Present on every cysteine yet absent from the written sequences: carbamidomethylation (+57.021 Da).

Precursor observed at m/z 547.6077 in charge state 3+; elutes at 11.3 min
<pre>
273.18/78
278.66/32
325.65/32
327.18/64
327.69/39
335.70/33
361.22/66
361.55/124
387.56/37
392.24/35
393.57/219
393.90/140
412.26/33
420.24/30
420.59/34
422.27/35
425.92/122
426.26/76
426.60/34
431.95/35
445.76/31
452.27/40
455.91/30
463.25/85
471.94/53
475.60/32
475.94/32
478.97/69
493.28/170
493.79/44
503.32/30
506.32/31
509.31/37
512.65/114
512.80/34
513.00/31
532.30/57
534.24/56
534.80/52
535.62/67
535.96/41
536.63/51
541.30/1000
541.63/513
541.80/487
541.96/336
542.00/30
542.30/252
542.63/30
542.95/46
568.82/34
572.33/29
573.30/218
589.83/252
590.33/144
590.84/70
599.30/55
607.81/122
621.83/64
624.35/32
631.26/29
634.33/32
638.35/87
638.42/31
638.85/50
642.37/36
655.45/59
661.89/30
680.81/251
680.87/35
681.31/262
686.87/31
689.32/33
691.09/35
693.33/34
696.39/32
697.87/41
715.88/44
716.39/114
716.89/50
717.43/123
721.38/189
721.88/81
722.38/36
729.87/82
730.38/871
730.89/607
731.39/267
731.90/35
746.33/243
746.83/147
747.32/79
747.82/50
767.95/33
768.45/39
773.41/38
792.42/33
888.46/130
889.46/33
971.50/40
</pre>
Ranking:
- GNSRSAPPTRGPPPSY (confidence 0.99)
Modifications: none
Error: -3.3 ppm
Bonds covered: 8 of 15
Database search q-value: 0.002
Taxon: Homo sapiens
Order taken from the database: G1-A6, P8-T9, P14-S15
Peak identities:
m/z 361.55: b11+++
m/z 393.90: b12+++
m/z 425.92: b9-H2O++ or b13+++
m/z 463.25: y4
m/z 512.65: b10++
m/z 541.30: b11++
m/z 573.30: b6
m/z 589.83: b12++
m/z 638.35: b13++
m/z 721.38: b15-H2O++
m/z 730.38: b15++
m/z 773.41: y7
m/z 971.50: y9

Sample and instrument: The analysed material came from Homo sapiens. Sample details: material: neural retina; clinical group: healthy (no visual impairment). The protease used was chymotrypsin. These spectra were measured on timsTOF Pro 2. MS2 resolution: low (0.5 m/z tolerance).